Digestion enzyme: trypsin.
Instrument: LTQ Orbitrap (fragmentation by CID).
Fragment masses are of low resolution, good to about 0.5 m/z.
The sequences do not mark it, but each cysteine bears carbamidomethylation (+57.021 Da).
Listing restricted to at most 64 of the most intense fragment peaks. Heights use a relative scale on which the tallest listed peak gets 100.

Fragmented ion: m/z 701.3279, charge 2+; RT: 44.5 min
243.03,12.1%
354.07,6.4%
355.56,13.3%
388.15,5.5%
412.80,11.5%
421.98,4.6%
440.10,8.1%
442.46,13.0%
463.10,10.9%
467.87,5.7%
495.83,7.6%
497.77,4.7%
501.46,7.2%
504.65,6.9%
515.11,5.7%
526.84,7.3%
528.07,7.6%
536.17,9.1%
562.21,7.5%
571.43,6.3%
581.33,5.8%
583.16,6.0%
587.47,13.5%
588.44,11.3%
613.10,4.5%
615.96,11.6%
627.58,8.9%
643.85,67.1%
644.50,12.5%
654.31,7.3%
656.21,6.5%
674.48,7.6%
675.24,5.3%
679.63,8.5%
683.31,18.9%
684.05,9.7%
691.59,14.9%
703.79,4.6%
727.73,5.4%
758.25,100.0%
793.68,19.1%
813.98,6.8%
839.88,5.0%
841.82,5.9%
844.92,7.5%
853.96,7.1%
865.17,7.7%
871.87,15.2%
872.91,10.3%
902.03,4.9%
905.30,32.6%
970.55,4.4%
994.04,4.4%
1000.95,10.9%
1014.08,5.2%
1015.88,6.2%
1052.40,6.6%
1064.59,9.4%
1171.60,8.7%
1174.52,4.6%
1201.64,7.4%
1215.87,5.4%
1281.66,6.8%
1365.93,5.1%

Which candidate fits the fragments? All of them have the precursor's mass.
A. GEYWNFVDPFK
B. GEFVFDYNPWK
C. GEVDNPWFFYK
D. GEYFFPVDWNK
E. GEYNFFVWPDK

Candidate D. The matched b and y ions number 4 for A, 2 for B, 3 for C, 7 for D and 5 for E.

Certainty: 0.99
Marked peaks: 243.03 [y2-H2O], 526.84 [y8(2+)], 562.21 [y4], 643.85 [b5], 758.25 [y6], 905.30 [y7], 1052.40 [y8]